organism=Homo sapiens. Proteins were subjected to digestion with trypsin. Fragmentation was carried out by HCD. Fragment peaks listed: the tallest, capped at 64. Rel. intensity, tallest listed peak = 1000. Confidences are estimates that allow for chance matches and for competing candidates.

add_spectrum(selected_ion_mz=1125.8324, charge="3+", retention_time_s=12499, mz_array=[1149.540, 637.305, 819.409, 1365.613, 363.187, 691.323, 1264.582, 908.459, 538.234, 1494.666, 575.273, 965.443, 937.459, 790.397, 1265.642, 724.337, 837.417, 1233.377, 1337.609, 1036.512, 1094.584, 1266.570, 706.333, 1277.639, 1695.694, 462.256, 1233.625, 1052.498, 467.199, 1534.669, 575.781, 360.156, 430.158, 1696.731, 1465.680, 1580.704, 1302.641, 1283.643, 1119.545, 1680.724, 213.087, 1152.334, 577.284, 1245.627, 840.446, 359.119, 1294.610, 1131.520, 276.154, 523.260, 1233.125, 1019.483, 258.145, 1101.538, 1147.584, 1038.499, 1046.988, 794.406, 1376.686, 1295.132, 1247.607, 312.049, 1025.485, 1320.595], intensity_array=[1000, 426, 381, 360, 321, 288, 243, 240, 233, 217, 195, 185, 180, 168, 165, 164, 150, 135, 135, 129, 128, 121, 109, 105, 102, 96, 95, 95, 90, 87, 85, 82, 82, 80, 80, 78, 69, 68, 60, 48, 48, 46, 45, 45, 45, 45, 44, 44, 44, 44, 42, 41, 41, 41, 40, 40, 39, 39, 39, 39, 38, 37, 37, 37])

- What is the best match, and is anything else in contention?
  [Carbamyl]-ASAGHAVSIAQDDAGADDWETDPDFVNDVSEK (high)

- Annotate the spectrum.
  1149.540 is y_10; 637.305 is b_7; 819.409 is b_9-H2O; 1365.613 is y_12; 363.187 is y_3; 691.323 is y_6; 1264.582 is y_11; 908.459 is b_10; 538.234 is b_6; 1494.666 is y_13; 575.273 is y_10^2; 937.459 is y_8; 790.397 is y_7; 724.337 is b_8; 837.417 is b_9; 1337.609 is b_14; 1036.512 is b_11; 1266.570 is b_13; 706.333 is b_8-H2O; 1695.694 is b_18; 462.256 is y_4; 1052.498 is y_9; 467.199 is b_5; 360.156 is int PDF; 430.158 is int AQDD; 1465.680 is b_16; 1580.704 is b_17; 1680.724 is y_14; 213.087 is int DP; 577.284 is y_5; 359.119 is int QDD; 1131.520 is y_10-H2O; 276.154 is y_2; 1019.483 is b_11-NH3; 258.145 is y_2-H2O; 1320.595 is b_14-NH3

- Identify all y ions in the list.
  y2, y3, y4, y5, y6, y7, y8, y9, y10, y11, y12, y13 and y14.

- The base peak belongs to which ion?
  m/z 1149.540 is due to y_10, that is, the last 10 residues (PDFVNDVSEK), charge 1+.